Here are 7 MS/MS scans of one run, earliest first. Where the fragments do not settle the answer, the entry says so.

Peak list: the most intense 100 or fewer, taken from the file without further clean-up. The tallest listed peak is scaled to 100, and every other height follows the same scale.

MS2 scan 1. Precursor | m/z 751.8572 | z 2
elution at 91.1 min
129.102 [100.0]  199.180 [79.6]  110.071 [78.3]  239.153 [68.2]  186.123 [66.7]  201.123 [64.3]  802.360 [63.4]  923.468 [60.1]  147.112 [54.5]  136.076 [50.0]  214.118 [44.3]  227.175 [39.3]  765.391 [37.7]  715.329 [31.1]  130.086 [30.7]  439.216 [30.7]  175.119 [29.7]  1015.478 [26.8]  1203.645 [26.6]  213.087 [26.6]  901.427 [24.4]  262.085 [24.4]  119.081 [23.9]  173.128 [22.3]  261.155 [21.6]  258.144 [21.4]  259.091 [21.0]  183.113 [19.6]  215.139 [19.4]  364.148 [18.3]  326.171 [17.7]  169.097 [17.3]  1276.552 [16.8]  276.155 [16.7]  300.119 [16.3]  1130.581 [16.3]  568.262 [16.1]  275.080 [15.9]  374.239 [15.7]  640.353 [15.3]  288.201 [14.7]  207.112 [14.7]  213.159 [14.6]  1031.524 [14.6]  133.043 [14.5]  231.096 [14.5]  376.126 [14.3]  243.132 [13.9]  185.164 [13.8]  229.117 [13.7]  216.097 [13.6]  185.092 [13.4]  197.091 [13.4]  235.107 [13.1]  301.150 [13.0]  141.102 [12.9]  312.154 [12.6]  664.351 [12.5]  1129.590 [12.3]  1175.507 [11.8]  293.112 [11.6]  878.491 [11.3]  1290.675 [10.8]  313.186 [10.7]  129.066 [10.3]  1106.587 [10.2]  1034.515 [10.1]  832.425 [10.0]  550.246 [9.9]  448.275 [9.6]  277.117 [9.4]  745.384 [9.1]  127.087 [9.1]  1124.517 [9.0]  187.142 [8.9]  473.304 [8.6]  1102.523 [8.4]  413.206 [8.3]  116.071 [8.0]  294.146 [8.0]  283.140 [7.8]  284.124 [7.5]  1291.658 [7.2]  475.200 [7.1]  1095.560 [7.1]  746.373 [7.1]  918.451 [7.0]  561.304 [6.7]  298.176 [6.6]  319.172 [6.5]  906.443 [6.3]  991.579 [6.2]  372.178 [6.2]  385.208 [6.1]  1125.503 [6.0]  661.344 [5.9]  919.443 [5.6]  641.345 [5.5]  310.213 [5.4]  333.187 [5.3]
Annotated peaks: 147.112 [y1]; 276.155 [y2]; 439.216 [y3]; 568.262 [y4]; 715.329 [y5]; 802.360 [y6]; 901.427 [y7]; 1015.478 [y8]; 1175.507 [y9]; 1276.552 [y10]; 227.175 [b2]; 129.102 [y1-H2O]; 130.086 [y1-NH3]; 258.144 [y2-H2O]; 550.246 [y4-H2O]; 310.213 [b3-H2O]; 199.180 [a2]; 283.140 [int NVS-H2O]; 301.150 [int NVS]; 364.148 [int SFE]; 376.126 [int TC[+57.0215]N]; 133.043 [imm C(cam)]; 136.076 [imm Y]
Interpretation: ILTC[+57.0215]NVSFEYEK, 99%
Species: Schistosoma mansoni
Cleavage: one end was not made by the enzyme

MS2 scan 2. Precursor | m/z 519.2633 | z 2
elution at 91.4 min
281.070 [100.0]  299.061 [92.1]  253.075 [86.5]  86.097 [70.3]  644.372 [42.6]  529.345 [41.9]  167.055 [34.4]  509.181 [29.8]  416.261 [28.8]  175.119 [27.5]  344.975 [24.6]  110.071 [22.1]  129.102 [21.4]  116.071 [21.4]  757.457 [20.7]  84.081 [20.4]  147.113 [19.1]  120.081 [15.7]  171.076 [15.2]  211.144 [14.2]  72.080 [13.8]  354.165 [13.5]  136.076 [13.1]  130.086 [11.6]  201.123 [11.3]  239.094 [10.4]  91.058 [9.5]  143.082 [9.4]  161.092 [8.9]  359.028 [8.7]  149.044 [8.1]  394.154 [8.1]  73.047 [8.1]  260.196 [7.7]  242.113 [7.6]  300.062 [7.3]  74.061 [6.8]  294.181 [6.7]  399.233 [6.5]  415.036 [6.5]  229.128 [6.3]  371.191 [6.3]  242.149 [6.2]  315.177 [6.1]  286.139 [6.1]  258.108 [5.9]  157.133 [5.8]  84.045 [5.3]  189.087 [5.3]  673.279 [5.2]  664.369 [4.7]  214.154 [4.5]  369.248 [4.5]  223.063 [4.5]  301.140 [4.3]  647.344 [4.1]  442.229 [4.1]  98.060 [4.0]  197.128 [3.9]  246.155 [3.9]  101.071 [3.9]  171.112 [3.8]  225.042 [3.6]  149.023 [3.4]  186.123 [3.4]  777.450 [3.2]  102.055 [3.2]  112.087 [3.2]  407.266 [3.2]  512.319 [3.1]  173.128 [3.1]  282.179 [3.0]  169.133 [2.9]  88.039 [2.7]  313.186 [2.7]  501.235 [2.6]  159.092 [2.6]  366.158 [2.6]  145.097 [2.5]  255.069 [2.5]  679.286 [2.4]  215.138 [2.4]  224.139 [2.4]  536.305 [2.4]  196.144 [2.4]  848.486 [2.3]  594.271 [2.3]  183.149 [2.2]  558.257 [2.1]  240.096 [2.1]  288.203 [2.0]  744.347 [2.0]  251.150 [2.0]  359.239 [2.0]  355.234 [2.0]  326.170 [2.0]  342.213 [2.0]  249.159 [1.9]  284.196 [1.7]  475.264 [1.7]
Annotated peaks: 175.119 [y1]; 246.155 [y2]; 359.239 [y3]; 416.261 [y4]; 529.345 [y5]; 644.372 [y6]; 757.457 [y7]; 281.070 [b2]; 394.154 [b3]; 509.181 [b4]; 679.286 [b6]; 229.128 [y2-NH3]; 342.213 [y3-NH3]; 399.233 [y4-NH3]; 512.319 [y5-NH3]; 253.075 [a2]; 366.158 [a3]; 171.112 [int IG]; 242.149 [int GLA]; 251.150 [int HL]; 284.196 [int IGL]; 286.139 [int DIG]; 355.234 [int IGLA]; 86.097 [imm L/I]; 88.039 [imm D]; 110.071 [imm H]; 112.087 [imm R-NH3]
Interpretation: C[+39.9949]HLDIGLAR, 75%

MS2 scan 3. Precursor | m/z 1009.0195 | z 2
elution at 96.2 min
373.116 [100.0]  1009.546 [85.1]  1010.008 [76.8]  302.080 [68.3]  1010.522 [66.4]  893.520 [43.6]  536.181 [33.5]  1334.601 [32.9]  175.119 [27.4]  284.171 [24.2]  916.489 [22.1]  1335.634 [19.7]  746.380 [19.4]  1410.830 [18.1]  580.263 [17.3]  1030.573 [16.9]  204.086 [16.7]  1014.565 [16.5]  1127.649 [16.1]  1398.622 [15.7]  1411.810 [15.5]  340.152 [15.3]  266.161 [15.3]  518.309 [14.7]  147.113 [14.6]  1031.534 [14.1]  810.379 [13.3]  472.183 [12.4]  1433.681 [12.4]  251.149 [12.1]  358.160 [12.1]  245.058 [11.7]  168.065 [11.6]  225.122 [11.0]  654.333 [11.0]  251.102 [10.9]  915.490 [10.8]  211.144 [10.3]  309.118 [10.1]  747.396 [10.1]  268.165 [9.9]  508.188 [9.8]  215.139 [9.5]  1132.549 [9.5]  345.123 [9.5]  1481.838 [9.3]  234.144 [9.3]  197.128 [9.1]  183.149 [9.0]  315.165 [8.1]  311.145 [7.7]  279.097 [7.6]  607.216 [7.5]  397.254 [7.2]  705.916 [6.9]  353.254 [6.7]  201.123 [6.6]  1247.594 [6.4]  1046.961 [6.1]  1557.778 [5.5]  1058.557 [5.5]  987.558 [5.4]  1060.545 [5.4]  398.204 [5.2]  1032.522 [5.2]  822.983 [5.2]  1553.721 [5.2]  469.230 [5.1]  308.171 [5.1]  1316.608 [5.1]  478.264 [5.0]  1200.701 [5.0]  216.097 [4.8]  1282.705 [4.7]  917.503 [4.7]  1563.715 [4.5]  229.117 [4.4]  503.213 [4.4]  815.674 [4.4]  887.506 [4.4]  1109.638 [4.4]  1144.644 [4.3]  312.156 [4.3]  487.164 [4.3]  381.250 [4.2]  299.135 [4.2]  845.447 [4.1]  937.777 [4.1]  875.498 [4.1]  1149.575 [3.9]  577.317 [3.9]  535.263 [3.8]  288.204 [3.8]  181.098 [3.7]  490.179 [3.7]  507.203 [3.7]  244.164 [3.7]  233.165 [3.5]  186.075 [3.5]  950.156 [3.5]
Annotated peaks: 147.113 [y1]; 284.171 [y2]; 397.254 [y3]; 893.520 [y8]; 1030.573 [y9]; 1410.830 [y13]; 705.916 [y13++]; 1481.838 [y14]; 245.058 [b2]; 302.080 [b3]; 373.116 [b4]; 536.181 [b5]; 607.216 [b6]; 266.161 [y2-H2O]; 875.498 [y8-H2O]; 309.118 [b4-CH4SO]; 472.183 [b5-CH4SO]; 810.379 [b9-CH4SO]; 345.123 [a4]; 508.188 [a5]; 268.165 [int PIG]; 299.135 [int PSN]; 308.171 [int GIH]; 381.250 [int PIGI]; 398.204 [int PSNV]; 518.309 [int PIGIH]
Interpretation: M[+15.9949]N[-17.0265]GAYAPIGIHPSNVVIHK, 75%

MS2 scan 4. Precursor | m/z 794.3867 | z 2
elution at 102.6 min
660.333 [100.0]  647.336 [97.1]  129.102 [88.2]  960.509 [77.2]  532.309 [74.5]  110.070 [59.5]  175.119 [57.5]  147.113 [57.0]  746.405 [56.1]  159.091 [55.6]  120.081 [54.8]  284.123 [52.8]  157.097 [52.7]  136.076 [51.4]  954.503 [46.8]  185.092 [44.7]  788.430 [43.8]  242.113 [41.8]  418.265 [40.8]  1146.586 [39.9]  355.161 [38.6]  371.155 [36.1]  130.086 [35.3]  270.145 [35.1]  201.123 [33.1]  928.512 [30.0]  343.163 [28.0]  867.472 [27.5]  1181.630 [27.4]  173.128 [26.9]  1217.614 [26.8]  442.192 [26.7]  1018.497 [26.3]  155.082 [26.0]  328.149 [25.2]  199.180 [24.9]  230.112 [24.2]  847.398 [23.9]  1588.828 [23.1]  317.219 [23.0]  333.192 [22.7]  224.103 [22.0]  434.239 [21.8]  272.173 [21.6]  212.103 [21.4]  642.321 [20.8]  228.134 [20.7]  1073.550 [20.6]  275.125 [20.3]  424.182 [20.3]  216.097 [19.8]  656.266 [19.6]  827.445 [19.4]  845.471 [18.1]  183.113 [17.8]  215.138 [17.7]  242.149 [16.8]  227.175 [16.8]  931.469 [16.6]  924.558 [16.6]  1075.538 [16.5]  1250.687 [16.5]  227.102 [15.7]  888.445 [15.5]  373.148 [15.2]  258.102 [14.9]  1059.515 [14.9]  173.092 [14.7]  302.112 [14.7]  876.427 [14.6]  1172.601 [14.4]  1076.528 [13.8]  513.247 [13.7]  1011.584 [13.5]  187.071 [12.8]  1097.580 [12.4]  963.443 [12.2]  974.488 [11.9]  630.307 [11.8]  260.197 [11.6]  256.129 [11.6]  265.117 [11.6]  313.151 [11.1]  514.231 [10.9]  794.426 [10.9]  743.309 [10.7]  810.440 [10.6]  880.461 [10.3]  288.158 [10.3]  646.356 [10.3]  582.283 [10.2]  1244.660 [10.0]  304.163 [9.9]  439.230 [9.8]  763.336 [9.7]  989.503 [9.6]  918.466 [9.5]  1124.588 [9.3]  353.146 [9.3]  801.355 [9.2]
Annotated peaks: 147.113 [y1]; 260.197 [y2]; 317.219 [y3]; 418.265 [y4]; 532.309 [y5]; 647.336 [y6]; 746.405 [y7]; 845.471 [y8]; 960.509 [y9]; 1146.586 [y10]; 1217.614 [y11]; 185.092 [b2]; 242.113 [b3]; 371.155 [b4]; 442.192 [b5]; 129.102 [y1-H2O]; 130.086 [y1-NH3]; 630.307 [y6-NH3]; 224.103 [b3-H2O]; 353.146 [b4-H2O]; 424.182 [b5-H2O]; 157.097 [a2]; 343.163 [a4]; 284.123 [int PGE]; 355.161 [int PGEA]; 373.148 [int AWD]; 656.266 [int PGEAWD]; 159.091 [imm W]
Interpretation: SPGEAWDVVN[+0.9840]NTGLK, 90%; SPGEAWDVVNN[+0.9840]TGLK, 5%
The site of the modification is ambiguous.
Species: Schistosoma mansoni

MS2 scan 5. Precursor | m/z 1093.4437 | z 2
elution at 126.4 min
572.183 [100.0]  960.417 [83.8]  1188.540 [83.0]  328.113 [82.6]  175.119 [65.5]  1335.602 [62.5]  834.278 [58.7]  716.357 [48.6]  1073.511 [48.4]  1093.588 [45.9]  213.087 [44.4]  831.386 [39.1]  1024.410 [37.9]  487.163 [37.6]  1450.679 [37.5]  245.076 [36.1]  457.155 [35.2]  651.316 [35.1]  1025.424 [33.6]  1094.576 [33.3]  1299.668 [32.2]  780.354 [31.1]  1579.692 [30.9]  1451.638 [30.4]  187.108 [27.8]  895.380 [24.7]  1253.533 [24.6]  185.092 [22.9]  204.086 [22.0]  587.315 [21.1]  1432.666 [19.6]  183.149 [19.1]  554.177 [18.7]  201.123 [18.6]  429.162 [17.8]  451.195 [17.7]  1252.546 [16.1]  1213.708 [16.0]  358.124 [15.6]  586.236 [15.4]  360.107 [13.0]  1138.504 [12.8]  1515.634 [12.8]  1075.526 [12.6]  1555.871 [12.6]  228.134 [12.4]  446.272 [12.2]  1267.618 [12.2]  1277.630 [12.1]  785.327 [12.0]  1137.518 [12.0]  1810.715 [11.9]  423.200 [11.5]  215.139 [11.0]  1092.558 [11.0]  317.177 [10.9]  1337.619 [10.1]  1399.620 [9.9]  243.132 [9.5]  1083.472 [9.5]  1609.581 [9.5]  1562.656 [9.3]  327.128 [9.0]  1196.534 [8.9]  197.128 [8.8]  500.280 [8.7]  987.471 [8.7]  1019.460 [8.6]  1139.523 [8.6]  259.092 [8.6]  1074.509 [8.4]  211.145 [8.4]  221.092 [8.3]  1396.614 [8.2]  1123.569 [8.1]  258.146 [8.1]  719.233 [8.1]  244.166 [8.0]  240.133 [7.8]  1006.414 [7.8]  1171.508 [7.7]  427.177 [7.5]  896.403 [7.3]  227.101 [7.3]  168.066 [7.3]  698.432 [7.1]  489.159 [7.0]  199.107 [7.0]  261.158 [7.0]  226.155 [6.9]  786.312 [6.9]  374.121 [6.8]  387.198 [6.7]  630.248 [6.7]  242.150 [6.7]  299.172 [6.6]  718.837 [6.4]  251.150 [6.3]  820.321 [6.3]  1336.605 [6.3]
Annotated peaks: 175.119 [y1]; 451.195 [y3]; 651.316 [y5]; 780.354 [y6]; 895.380 [y7]; 1024.410 [y8]; 1137.518 [y9]; 1252.546 [y10]; 1399.620 [y11]; 427.177 [b4]; 387.198 [y3-CH4SO]; 500.280 [y4-CH4SO]; 587.315 [y5-CH4SO]; 716.357 [y6-CH4SO]; 831.386 [y7-CH4SO]; 1006.414 [y8-H2O]; 1073.511 [y9-CH4SO]; 1188.540 [y10-CH4SO]; 1335.602 [y11-CH4SO]; 187.108 [a2]; 1074.509 [y9-CH4SO isotope]; 1336.605 [y11-CH4SO isotope]; 1337.619 [y11-CH4SO 2nd isotope]
Interpretation: DVPDDEDFDIEDESIM[+15.9949]ER at M+1, 99%

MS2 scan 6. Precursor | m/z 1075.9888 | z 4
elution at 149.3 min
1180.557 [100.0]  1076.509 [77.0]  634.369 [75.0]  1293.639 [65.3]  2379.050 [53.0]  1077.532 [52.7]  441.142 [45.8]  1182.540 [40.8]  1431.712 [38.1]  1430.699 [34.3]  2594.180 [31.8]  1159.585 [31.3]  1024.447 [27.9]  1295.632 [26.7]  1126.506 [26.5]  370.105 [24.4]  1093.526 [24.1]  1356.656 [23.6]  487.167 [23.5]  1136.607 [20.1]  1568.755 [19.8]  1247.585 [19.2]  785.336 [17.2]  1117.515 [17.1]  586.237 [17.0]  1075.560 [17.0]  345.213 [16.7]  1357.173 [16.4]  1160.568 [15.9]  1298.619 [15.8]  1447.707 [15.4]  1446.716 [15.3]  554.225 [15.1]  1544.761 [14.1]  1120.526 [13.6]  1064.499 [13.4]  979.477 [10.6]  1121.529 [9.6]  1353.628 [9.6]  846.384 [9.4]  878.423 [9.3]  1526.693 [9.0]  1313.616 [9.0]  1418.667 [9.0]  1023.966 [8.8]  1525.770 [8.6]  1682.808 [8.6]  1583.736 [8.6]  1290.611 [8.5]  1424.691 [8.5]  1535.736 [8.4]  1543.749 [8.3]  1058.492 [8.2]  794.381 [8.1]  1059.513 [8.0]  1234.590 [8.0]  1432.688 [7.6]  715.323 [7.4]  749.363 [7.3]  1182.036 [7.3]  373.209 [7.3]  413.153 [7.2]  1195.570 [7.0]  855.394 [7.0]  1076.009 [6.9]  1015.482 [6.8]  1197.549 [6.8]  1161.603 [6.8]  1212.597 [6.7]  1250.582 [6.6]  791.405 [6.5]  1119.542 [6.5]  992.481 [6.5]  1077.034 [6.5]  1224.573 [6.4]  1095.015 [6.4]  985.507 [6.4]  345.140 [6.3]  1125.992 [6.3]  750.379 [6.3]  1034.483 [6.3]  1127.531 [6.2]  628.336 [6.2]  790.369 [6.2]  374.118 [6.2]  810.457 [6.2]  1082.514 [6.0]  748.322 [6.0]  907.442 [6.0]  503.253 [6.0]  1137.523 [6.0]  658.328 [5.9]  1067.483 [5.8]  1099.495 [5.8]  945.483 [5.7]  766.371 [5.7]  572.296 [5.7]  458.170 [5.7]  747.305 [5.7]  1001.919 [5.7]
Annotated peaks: 634.369 [y5]; 979.477 [y8]; 1093.526 [y9]; 1180.557 [y10]; 1293.639 [y11]; 1430.699 [y12]; 1682.808 [y14]; 1023.966 [y17++]; 1125.992 [y19++]; 2594.180 [y22]; 1418.667 [y24++]; 1137.523 [b10]; 1250.582 [b11]; 1117.515 [y19-NH3++]; 1182.036 [y20-NH3++]; 345.140 [int TDQ]; 1431.712 [y12 isotope]
Interpretation: YQVDSSTDQIINTNQTLEGFSYNN[+0.9840]HHLSNETDFAIQR, 45%; YQVDSSTDQIINTNQTLEGFSYN[+0.9840]NHHLSNETDFAIQR, 30%
The site of the modification is ambiguous.

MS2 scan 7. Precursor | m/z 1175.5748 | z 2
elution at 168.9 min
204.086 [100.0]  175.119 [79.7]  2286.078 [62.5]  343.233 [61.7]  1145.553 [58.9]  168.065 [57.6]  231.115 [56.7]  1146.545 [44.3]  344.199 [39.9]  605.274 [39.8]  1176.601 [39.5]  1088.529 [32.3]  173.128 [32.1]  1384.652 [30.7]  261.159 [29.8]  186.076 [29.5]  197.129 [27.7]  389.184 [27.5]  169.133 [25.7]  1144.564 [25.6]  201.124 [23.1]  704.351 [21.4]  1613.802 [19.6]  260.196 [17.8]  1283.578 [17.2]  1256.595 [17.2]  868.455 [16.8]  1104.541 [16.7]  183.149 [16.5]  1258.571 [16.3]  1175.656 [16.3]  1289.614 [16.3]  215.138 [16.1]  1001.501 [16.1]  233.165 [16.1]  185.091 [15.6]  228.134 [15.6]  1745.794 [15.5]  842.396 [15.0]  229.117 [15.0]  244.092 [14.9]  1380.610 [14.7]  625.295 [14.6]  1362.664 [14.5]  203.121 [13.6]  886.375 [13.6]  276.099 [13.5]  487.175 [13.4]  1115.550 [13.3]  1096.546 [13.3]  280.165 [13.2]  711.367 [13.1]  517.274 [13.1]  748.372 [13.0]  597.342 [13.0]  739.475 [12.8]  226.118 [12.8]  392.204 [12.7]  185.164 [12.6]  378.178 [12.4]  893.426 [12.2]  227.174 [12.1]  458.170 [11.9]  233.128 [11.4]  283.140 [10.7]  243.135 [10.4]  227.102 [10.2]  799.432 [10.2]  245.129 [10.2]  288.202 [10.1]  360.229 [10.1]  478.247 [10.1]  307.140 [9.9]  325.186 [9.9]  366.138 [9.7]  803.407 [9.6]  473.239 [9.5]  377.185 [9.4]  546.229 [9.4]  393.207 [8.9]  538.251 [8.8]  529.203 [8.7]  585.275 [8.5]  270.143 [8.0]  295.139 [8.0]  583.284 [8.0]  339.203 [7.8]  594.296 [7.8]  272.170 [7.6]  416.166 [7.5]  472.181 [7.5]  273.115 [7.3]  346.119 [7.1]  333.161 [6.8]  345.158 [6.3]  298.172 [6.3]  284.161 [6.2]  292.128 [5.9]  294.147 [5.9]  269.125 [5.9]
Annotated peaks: 260.196 [y2]; 605.274 [y5]; 704.351 [y6]; 803.407 [y7]; 1088.529 [y10]; 1145.553 [y11]; 1745.794 [y17]; 231.115 [b2]; 344.199 [b3]; 1256.595 [y12-NH3]; 203.121 [a2]
Interpretation: VMLFLGGPC[+57.0215]TQGPGMVVDDDLK at M+1, 90%

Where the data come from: organism=Schistosoma mansoni. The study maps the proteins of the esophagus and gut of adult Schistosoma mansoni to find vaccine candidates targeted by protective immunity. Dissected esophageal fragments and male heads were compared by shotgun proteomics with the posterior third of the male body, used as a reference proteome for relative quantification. Conditions of this sample: material: male head; time: adult, 45 days after mouse infection; sex: male. Digestion: trypsin.